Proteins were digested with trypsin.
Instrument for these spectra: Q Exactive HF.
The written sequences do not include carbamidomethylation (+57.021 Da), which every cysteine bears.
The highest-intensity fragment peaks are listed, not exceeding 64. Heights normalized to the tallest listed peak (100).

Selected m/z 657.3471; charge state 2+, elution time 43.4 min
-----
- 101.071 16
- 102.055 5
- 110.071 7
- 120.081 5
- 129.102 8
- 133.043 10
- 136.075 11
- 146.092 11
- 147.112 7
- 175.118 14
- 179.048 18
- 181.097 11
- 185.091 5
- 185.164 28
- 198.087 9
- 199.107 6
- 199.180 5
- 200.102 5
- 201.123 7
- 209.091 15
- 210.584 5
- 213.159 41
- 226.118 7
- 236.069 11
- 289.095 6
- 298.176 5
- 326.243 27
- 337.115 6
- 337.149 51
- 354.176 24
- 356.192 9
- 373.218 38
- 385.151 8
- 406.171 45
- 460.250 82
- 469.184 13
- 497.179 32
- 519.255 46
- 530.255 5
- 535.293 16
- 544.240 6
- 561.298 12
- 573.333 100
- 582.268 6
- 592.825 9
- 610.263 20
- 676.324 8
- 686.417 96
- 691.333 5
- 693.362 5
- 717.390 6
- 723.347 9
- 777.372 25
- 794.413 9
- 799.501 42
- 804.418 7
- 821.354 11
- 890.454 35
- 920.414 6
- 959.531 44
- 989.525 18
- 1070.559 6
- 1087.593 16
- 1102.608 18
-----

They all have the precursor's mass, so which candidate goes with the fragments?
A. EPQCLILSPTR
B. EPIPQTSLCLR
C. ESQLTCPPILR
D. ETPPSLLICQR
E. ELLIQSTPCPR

A - EPQCLILSPTR. Matching b and y ions: 9 for A, 3 for B, 2 for C, 2 for D and 2 for E.

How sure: 99%
Marked peaks: [(573.333, "y(5)"), (686.417, "y(6)"), (460.250, "y(4)"), (337.149, "b(3)-H2O"), (959.531, "y(8)"), (799.501, "y(7)"), (373.218, "y(3)"), (497.179, "b(4)-H2O"), (610.263, "b(5)-H2O"), (1087.593, "y(9)"), (535.293, "y(9)-H2O++"), (101.071, "immonium Q"), (209.091, "b(2)-H2O"), (175.118, "y(1)"), (133.043, "immonium C(cam)"), (356.192, "y(3)-NH3"), (592.825, "y(10)++"), (723.347, "b(6)-H2O"), (201.123, "int. LS"), (226.118, "int. PQ"), (199.107, "a(2)"), (289.095, "int. QC"), (1070.559, "y(9)-NH3"), (298.176, "int. LSP"), (185.091, "int. SP"), (102.055, "a(1)")]